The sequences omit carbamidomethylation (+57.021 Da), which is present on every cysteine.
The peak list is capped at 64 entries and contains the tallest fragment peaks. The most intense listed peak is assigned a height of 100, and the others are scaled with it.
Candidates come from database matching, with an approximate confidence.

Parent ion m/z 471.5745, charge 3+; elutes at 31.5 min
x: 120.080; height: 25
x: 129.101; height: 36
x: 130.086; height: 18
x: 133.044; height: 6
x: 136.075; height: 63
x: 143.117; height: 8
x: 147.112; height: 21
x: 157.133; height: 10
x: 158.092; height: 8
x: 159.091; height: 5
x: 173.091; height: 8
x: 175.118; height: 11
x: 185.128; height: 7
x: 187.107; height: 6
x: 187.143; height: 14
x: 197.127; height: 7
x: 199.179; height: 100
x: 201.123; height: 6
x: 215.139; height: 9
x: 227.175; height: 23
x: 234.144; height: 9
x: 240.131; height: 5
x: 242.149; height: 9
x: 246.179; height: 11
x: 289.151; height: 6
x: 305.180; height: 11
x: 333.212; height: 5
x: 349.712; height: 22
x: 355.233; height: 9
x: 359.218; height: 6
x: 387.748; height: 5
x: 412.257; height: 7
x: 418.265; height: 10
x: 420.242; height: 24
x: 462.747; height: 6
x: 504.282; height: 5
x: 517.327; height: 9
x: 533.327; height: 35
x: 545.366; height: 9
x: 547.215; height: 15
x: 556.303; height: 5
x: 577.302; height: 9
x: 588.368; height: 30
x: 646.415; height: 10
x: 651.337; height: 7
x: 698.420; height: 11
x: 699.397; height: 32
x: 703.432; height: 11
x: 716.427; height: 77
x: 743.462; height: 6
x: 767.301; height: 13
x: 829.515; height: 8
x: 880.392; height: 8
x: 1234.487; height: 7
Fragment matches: 147.112 -> y1 +K, 246.179 -> y2 +V, 333.212 -> y3 +S, 420.242 -> y4 +S, 533.327 -> y5 +L, 646.415 -> y6 +L, 703.432 -> y7 +G, 547.215 -> b4, 767.301 -> b6 +YG, 880.392 -> b7 +L, 129.101 -> y1-H2O, 130.086 -> y1-NH3, 240.131 -> b2-H2O, 133.044 -> imm(C(cam)), 136.075 -> imm(Y)
Candidate: KEECYGLLSSVK [very high]
Elemental formula: C61H101N15O21S; Calculated mass: 1411.7017 Da; Error: -0.0 ppm; Explained intensity: 33%; Bonds covered: 8 of 11; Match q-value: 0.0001; Source protein: Cell division cycle protein 27 homolog (mat-1, Q9N593); Stretches of unproven order: K1-C4

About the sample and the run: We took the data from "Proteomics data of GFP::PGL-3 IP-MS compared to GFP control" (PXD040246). Sample organism: Caenorhabditis elegans. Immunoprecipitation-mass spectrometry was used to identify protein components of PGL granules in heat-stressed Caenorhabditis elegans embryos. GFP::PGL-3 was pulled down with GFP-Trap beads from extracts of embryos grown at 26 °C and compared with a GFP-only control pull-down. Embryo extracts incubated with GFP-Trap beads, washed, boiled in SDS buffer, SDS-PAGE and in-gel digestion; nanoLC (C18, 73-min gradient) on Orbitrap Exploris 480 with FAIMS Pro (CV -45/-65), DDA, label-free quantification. Sample details: material: embryos; treatment: heat stress (26 °C); extract: GFP-Trap immunoprecipitation. Enzymatic digestion was performed using trypsin. Spectra from Orbitrap Exploris 480, fragmentation method HCD.